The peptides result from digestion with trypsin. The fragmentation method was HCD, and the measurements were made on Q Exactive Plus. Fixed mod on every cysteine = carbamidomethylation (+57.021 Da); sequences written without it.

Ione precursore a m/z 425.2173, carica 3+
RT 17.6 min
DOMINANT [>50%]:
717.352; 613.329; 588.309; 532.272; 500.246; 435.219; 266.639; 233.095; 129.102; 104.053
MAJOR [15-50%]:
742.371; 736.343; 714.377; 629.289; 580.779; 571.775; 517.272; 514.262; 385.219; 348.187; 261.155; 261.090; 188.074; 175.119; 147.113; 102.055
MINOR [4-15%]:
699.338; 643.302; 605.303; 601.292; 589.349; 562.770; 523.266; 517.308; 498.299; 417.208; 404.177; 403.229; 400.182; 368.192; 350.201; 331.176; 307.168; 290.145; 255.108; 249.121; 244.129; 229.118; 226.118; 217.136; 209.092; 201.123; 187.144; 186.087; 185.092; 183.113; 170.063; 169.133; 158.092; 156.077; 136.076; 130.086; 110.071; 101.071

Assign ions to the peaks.
imm. E (102.055) | y1-H2O+ (129.102) | y1-NH3+ (130.086) | y1+ (147.113) | y2-NH3+ (244.129) | y2+ (261.155) | y5++ (266.639) | y3+ (348.187) | internal-EVR (385.219) | y4-H2O+ (417.208) | y4+ (435.219) | b4+ (498.299) | internal-VRED (500.246) | y5-H2O+ (514.262) | y5+ (532.272) | y10-H2O++ (571.775) | y10++ (580.779) | y6-H2O+ (629.289) | a6+ (714.377) | b6+ (742.371)

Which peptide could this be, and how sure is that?
LEVREDPSSNK, probability 98%